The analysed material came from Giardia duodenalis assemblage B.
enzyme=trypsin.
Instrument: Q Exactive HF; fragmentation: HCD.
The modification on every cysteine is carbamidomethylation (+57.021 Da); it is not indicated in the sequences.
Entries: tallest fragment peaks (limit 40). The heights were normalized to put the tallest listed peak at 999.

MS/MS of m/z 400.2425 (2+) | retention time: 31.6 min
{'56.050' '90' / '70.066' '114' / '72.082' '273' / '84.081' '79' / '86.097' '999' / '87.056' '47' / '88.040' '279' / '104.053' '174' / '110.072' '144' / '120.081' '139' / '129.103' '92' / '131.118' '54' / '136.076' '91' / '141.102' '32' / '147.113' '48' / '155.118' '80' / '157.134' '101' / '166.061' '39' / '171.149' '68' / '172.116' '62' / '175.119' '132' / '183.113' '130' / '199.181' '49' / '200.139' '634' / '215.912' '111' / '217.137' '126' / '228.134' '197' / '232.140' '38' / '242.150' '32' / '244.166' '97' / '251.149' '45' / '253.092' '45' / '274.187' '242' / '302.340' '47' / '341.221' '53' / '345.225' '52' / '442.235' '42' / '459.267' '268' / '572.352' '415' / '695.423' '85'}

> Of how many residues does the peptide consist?
The peptide has 7 residues.

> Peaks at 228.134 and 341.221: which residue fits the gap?
Observed 113.087, residue mass 113.084, matched to leucine or isoleucine (L/I).

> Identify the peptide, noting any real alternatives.
NLLNLGR
Confidence: 0.99

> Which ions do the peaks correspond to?
86.097: imm. L/I | 200.139: a2 | 572.352: y5 | 459.267: y4 | 228.134: b2 | 175.119: y1 | 341.221: b3 | 345.225: y3 | 87.056: a1 | 232.140: y2